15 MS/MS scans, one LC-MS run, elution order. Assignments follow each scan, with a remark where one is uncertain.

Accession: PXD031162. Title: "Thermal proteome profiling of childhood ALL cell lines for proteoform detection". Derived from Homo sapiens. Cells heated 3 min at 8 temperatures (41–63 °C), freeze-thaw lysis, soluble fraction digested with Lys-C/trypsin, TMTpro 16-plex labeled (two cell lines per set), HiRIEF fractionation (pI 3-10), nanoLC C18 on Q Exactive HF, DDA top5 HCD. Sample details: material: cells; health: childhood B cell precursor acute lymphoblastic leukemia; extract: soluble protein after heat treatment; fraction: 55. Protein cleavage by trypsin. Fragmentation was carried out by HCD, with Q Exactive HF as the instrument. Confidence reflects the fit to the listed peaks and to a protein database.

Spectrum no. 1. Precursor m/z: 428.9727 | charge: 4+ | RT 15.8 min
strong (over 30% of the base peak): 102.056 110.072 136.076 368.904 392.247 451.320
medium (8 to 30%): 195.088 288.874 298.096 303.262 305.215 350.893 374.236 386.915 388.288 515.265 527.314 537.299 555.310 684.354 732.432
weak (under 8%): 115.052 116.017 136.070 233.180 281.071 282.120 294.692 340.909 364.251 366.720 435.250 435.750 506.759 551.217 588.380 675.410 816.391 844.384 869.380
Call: [+304.2071]-SYEC[+57.0215]HGSHK[+304.2071], 99%
What each peak is: immonium E (102.056); immonium H (110.072); immonium Y (136.076); int(HG) (195.088); int(HGS) (282.120); y2(2+) (294.692); int(C[+57.0215]H) (298.096); whole tag (305.215); a1 (364.251); y4(2+) (366.720); b1 (392.247); y5(2+) (435.250); y1 (451.320); y6(2+) (515.265); a2 (527.314); b2-H2O (537.299); b2 (555.310); y2 (588.380); y3 (675.410); b3 (684.354); y4 (732.432); a4 (816.391); b4 (844.384)

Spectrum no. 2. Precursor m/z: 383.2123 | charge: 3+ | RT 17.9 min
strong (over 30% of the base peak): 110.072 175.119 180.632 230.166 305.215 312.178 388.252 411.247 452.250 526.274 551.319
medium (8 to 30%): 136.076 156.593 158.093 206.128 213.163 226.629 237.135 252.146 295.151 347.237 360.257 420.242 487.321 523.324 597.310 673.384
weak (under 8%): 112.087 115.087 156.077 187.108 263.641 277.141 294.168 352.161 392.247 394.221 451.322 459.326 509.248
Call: [+304.2071]-M[+15.9949]VADVHR, 99%
What each peak is: immonium H (110.072); immonium R-NH3 (112.087); y2(2+) (156.593); y1-NH3 (158.093); y1 (175.119); y3(2+) (206.128); int(VH) (237.135); y4(2+) (263.641); y2-H2O (294.168); y2-NH3 (295.151); whole tag (305.215); y2 (312.178); int(DVH) (352.161); y3-NH3 (394.221); y3 (411.247); b1 (452.250); b2-CH4SO (487.321); y4-NH3 (509.248); a2 (523.324); y4 (526.274); b2 (551.319); y5 (597.310); b4-CH4SO (673.384)

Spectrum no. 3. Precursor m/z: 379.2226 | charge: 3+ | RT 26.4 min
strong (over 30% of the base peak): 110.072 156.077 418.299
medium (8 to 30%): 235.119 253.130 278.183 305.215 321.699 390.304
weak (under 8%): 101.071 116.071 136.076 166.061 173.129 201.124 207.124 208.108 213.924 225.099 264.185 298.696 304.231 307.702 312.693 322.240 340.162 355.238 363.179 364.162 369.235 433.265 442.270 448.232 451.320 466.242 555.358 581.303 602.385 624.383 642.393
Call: [+304.2071]-LHSLQPH, 95%
What each peak is: immonium Q (101.071); immonium H (110.072); y1 (156.077); int(SL-CO) (173.129); int(SL) (201.124); int(HS) (225.099); y2-H2O (235.119); y2 (253.130); b2(2+) (278.183); whole tag (305.215); b3-H2O(2+) (312.693); b3(2+) (321.699); y3-H2O (363.179); y3-NH3 (364.162); b4-H2O(2+) (369.235); a1 (390.304); b1 (418.299); b5-H2O(2+) (433.265); b5(2+) (442.270); int(HSLQ) (466.242); b2 (555.358); y5 (581.303); b3-H2O (624.383); b3 (642.393)

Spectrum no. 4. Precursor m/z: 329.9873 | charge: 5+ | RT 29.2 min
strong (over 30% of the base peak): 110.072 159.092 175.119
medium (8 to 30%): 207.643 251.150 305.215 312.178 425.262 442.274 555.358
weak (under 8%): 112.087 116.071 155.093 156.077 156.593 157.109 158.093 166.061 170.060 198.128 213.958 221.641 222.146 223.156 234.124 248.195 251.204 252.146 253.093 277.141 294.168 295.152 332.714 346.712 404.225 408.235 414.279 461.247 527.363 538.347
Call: [+304.2071]-HLHDNWILHR at M+1, 99%
What each peak is: immonium H (110.072); immonium R-NH3 (112.087); y2(2+) (156.593); y1-H2O (157.109); y1-NH3 (158.093); immonium W (159.092); y1 (175.119); b1(2+) (221.641); int(LH-CO) (223.156); int(LH) (251.150); int(HD) (253.093); y2-H2O (294.168); y2-NH3 (295.152); whole tag (305.215); y2 (312.178); b3(2+) (346.712); b4(2+) (404.225); y3-NH3 (408.235); a1 (414.279); y3 (425.262); b1 (442.274); b5(2+) (461.247); a2 (527.363); y4 (538.347); b2 (555.358)

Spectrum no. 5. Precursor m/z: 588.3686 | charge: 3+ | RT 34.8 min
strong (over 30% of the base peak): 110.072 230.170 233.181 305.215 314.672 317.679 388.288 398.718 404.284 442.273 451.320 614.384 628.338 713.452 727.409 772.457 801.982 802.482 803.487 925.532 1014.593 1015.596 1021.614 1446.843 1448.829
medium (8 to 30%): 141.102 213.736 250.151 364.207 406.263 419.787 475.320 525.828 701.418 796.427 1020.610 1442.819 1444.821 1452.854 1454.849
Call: [+304.2071]-TK[+304.2071]PDVYK[+304.2071], 99%
What each peak is: whole tag (305.215); b1 (406.263); b2(2+) (419.787); y1 (451.320); b4(2+) (525.828); y2 (614.384); y3 (713.452); y5 (925.532)

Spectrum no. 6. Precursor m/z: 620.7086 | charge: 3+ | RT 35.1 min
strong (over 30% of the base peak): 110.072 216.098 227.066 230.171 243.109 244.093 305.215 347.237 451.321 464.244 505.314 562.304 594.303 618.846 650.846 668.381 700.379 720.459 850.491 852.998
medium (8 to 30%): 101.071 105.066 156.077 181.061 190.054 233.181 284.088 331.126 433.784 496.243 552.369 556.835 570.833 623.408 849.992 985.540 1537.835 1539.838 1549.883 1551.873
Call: [+304.2071]-K[+304.2071]EE[+14.0157]MPATK[+304.2071], 85%
What each peak is: whole tag (305.215); b2(2+) (433.784); y1 (451.321); b3(2+) (505.314); y2 (552.369); y7(2+) (562.304); b4(2+) (570.833); y3 (623.408); y4 (720.459)

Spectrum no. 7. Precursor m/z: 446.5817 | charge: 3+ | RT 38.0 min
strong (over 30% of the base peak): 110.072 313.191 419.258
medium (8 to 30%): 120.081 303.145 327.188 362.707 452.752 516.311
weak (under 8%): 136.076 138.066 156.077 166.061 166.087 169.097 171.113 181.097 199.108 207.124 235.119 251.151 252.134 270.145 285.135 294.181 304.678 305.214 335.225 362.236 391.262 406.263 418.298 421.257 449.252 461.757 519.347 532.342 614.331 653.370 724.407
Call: [+304.2071]-NPHAPTIHF, 99%
What each peak is: immonium H (110.072); immonium F (120.081); y1 (166.087); int(AP) (169.097); int(PT-CO) (171.113); int(PT-H2O) (181.097); int(PT) (199.108); int(PH-CO) (207.124); int(PH) (235.119); int(IH) (251.151); int(APT-H2O) (252.134); int(APT) (270.145); y2-H2O (285.135); y2 (303.145); whole tag (305.214); b3(2+) (327.188); b4(2+) (362.707); a1 (391.262); b1 (419.258); int(PTIH) (449.252); b6-H2O(2+) (452.752); b6(2+) (461.757); b2 (516.311); y5 (614.331); b3 (653.370); b4 (724.407)

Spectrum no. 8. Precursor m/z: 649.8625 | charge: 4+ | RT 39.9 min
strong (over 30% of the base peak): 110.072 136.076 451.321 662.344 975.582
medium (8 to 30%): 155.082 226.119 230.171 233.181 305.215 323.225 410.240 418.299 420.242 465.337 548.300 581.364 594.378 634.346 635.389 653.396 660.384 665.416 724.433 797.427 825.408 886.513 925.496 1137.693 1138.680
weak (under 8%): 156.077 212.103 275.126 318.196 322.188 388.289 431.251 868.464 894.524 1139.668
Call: [+304.2071]-DQNYPGAIAIHHPNVAE[+14.0157]K[+304.2071], 40%
What each peak is: immonium H (110.072); immonium Y (136.076); int(PG) (155.082); int(PN) (212.103); int(PGA) (226.119); int(HH) (275.126); whole tag (305.215); int(AIH) (322.188); int(PGAIA) (410.240); b1 (420.242); y5-NH3(2+) (431.251); y1 (451.321); b2 (548.300); y2 (594.378); a3 (634.346); b3 (662.344); y3 (665.416); b4 (825.408); y14(2+) (886.513); y6 (975.582)

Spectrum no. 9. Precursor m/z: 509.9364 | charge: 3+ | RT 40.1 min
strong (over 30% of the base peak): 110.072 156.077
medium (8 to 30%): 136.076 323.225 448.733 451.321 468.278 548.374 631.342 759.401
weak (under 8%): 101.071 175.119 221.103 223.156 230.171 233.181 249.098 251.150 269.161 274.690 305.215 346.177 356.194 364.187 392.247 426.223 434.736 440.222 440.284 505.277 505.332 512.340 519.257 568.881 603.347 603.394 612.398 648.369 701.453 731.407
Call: [+304.2071]-YYQHLYSIH, 99%
What each peak is: immonium Q (101.071); immonium H (110.072); immonium Y (136.076); y1 (156.077); y2-H2O (251.150); y2 (269.161); whole tag (305.215); int(LYS-H2O) (346.177); y3 (356.194); int(LYS) (364.187); b4-NH3(2+) (440.222); a1 (440.284); b4(2+) (448.733); b1 (468.278); b5(2+) (505.277); y4 (519.257); a2 (603.347); b2 (631.342); a3 (731.407); b3 (759.401)

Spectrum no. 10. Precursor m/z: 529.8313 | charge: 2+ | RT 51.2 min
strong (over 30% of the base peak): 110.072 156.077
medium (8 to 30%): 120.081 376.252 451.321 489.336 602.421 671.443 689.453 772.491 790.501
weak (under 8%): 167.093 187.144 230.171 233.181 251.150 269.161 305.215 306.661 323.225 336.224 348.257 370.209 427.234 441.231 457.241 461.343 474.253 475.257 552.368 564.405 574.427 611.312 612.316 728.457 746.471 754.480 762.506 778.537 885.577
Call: [+304.2071]-ALLSTLH, 99%
What each peak is: immonium H (110.072); y1 (156.077); y2-H2O (251.150); y2 (269.161); whole tag (305.215); a1 (348.257); y3 (370.209); b1 (376.252); y4 (457.241); a2 (461.343); b2 (489.336); a3 (574.427); b3 (602.421); b4-H2O (671.443); b4 (689.453); a5 (762.506); b5-H2O (772.491); b5 (790.501); b6-H2O (885.577)

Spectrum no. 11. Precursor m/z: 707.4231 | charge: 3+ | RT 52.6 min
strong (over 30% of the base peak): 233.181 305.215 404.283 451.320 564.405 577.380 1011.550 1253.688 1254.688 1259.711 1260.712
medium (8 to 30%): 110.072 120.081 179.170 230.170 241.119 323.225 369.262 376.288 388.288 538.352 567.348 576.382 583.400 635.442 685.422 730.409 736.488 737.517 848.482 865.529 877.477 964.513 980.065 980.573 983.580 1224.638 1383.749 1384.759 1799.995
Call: [+304.2071]-K[+304.2071]PE[+14.0157]MFETAIK[+304.2071], 80%
What each peak is: immonium F (120.081); whole tag (305.215); b1(2+) (369.262); y1 (451.320); y2 (564.405); y3 (635.442); y4 (736.488); b1 (737.517); y5 (865.529); y9 (1383.749); y9 13C (1384.759)

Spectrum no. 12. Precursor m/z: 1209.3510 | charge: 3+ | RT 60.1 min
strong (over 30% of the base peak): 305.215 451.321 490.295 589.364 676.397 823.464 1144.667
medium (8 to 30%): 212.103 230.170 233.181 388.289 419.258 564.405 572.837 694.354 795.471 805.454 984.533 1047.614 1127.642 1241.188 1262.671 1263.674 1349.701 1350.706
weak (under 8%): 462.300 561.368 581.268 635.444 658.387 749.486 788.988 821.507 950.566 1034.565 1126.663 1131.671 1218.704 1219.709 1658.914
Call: [+304.2071]-NAVSFPNLDSPNVSSTLK[+304.2071]PPSNNAIK[+304.2071] at M+2, 90% / [+304.2071]-NAVSFPNLDSPN[+0.9840]VSSTLK[+304.2071]PPSNNAIK[+304.2071] at M+1, 5%
Deamidation and a 13C precursor both add about 1 Da.
What each peak is (best match): int(PN) (212.103); whole tag (305.215); b1 (419.258); y1 (451.321); a2 (462.300); b2 (490.295); a3 (561.368); y2 (564.405); y8(2+) (572.837); int(PPSNNA) (581.268); b3 (589.364); y3 (635.444); b4-H2O (658.387); b4 (676.397); y4 (749.486); y9(2+) (788.988); a5 (795.471); b5-H2O (805.454); b5 (823.464); y6 (950.566); b7 (1034.565); y7 (1047.614); y8-H2O (1126.663); y8-NH3 (1127.642); y8 (1144.667); b9 (1262.671); b9 13C (1263.674); b10 (1349.701); b10 13C (1350.706)

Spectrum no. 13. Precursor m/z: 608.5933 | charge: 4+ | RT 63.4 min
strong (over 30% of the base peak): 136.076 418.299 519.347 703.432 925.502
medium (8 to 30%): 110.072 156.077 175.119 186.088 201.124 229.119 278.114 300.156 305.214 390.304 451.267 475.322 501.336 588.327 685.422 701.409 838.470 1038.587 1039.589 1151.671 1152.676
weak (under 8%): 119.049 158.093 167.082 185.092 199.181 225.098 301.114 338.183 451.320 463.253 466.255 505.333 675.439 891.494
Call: [+304.2071]-LTPSYNADILLSHLHYLR at M+1, 98%
What each peak is: immonium H (110.072); immonium Y (136.076); y1-NH3 (158.093); int(PS-H2O) (167.082); y1 (175.119); int(PS) (185.092); int(NA) (186.088); int(LS) (201.124); int(SH) (225.098); int(DI) (229.119); int(YN) (278.114); int(ADI) (300.156); int(NAD) (301.114); whole tag (305.214); int(LSH) (338.183); a1 (390.304); b1 (418.299); y3 (451.267); y7(2+) (463.253); b2-H2O (501.336); b2 (519.347); y4 (588.327); a4 (675.439); b4-H2O (685.422); y5 (701.409); b4 (703.432); y6 (838.470); y7 (925.502); y8 (1038.587); y8 13C (1039.589); y9 (1151.671); y9 13C (1152.676)

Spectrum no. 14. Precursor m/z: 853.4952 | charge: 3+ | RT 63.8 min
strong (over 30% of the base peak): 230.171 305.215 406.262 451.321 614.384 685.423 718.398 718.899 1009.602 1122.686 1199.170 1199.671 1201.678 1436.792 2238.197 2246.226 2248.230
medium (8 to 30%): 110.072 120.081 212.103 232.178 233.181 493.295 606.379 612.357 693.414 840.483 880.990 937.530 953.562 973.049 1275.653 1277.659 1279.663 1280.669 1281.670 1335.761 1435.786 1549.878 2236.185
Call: [+304.2071]-TSLSFLNRPDLPNLAYK[+304.2071] at M+1, 45%
What each peak is: immonium F (120.081); whole tag (305.215); b1 (406.262); y1 (451.321); b2 (493.295); b3 (606.379); b8(2+) (612.357); y2 (614.384); y3 (685.423); b4 (693.414); b10(2+) (718.398); b10(2+) 13C (718.899); b5 (840.483); b6 (953.562); y6 (1009.602); y7 (1122.686); b10 (1435.786); b10 13C (1436.792)

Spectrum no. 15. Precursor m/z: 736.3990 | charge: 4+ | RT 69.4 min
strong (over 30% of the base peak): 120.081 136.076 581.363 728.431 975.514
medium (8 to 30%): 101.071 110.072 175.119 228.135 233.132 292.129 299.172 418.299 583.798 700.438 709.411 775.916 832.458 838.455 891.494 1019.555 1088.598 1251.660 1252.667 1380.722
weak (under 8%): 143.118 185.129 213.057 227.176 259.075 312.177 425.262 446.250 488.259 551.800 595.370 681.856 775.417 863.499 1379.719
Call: [+304.2071]-LYFYQM[+15.9949]LLAVQYLHENGIIHR at M+1, 98%
What each peak is: immonium Q (101.071); immonium H (110.072); immonium F (120.081); immonium Y (136.076); y1 (175.119); int(LA) (185.129); int(LL) (227.176); int(VQ) (228.135); int(YQ) (292.129); int(AVQ) (299.172); y2 (312.177); b1 (418.299); y3 (425.262); y8(2+) (488.259); b2 (581.363); y5 (595.370); y11-NH3(2+) (681.856); a3 (700.438); y6 (709.411); b3 (728.431); y13(2+) (775.417); y13(2+) 13C (775.916); y7 (838.455); a4 (863.499); b4 (891.494); y8 (975.514); b5 (1019.555); y9 (1088.598); y10 (1251.660); y10 13C (1252.667); y11 (1379.719); y11 13C (1380.722)